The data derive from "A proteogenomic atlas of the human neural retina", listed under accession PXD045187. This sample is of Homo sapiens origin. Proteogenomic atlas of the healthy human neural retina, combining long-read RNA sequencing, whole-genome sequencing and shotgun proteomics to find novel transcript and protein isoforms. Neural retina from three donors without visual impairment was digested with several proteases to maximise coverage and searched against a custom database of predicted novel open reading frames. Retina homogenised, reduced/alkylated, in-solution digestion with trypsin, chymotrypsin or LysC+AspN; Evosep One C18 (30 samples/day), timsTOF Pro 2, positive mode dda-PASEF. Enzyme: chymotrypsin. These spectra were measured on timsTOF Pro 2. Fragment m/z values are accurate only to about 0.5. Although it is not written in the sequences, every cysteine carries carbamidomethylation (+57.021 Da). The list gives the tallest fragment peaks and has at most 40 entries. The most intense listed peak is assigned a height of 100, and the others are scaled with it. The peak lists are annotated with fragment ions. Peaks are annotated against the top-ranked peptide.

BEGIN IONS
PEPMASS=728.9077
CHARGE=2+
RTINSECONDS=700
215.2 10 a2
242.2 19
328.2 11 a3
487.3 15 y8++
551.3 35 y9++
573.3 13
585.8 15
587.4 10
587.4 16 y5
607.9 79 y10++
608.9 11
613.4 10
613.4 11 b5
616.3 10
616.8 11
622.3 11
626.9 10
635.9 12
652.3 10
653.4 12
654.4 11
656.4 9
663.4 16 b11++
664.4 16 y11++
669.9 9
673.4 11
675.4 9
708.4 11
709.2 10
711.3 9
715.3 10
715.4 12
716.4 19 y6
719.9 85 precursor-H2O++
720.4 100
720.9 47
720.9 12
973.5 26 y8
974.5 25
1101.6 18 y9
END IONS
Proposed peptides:
1. EILKEQENRKGL, probability 99%
Modifications: none | Molecular formula: C62H109N19O21 | Calculated mass: 1455.8045 Da | Precursor error: -2.5 ppm | Share of listed intensity explained: 45% | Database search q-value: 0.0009 | Source protein: Parkinson disease protein 7 (PARK7, Q99497) | Taxon: Homo sapiens | Measured neutral mass: 1455.801 Da | Specificity: one end was not made by the enzyme